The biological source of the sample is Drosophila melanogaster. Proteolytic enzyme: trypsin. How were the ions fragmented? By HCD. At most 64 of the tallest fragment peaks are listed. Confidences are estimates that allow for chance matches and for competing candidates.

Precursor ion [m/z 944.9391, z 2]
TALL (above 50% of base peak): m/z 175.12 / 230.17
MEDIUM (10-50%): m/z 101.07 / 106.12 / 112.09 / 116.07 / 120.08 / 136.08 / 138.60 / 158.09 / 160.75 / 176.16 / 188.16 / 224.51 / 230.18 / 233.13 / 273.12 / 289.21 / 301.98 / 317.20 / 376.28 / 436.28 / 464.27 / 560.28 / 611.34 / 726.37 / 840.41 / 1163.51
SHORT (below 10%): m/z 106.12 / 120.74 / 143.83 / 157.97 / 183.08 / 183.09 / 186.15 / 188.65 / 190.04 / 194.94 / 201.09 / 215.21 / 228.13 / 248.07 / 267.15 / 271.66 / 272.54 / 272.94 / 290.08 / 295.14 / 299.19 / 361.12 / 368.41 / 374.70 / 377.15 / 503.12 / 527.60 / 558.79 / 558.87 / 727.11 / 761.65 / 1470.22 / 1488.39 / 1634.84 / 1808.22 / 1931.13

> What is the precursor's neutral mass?
1887.864 Da, the result of (m/z minus 1.00728) times 2.

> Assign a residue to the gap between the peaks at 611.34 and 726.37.
The gap comes to 115.03. The residue that fits is aspartate (D), residue mass 115.03.

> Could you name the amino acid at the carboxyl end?
Arginine [R].

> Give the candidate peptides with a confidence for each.
[+229.1629]-SFFDNISC[+57.0215]EAAQDR [very high, 99%]

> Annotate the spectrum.
175.12 y1 | 560.28 y5 | 1163.51 y10 | 317.20 b1 | 464.27 b2 | 611.34 b3 | 726.37 b4 | 840.41 b5 | 158.09 y1-NH3 | 273.12 y2-NH3 | 289.21 a1 | 436.28 a2 | 361.12 internal C[+57.0215]EA | 377.15 internal FDN | 101.07 Q immonium | 112.09 R-NH3 immonium | 120.08 F immonium | 230.17 whole tag

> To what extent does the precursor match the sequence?
A theoretical m/z of 944.9385 puts the error at +0.7 ppm.

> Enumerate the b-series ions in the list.
b1, b2, b3, b4 and b5.

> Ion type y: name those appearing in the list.
y1, y5 and y10.